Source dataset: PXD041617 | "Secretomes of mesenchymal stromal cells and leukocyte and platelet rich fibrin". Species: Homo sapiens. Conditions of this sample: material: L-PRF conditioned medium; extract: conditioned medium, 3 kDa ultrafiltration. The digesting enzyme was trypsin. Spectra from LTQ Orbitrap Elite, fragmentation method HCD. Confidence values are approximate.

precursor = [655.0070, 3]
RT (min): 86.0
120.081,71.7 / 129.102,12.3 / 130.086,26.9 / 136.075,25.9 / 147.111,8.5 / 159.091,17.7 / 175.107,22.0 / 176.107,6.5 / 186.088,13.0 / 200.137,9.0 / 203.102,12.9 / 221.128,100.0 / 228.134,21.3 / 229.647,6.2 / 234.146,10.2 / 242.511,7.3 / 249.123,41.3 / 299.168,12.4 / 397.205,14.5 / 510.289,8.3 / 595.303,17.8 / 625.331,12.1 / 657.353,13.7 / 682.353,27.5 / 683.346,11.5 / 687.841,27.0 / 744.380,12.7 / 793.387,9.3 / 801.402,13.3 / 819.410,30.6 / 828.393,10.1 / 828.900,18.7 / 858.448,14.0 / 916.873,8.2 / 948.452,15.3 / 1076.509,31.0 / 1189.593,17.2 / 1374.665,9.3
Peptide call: TFLNLGQIQEHGSSYIR (99%)
Theoretical neutral mass: 1961.9959 Da
Precursor mass error: +1.7 ppm
Intensity explained: 68%
Bond coverage: 10 of 16
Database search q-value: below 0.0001
Source protein: Fibrocystin-L (PKHD1L1, Q86WI1)
Organism: Homo sapiens
Peak annotations: F immonium = 120.081; Y immonium = 136.075; int GQ = 186.088; int LN-CO = 200.137; a2+ = 221.128; int LN = 228.134; b2+ = 249.123; int LGQ = 299.168; y10++ = 595.303; y5+ = 625.331; y6+ = 682.353; y12++ = 687.841; y13++ = 744.380; y14++ = 801.402; y7+ = 819.410; y8+ = 948.452; y9+ = 1076.509; y10+ = 1189.593; y12+ = 1374.665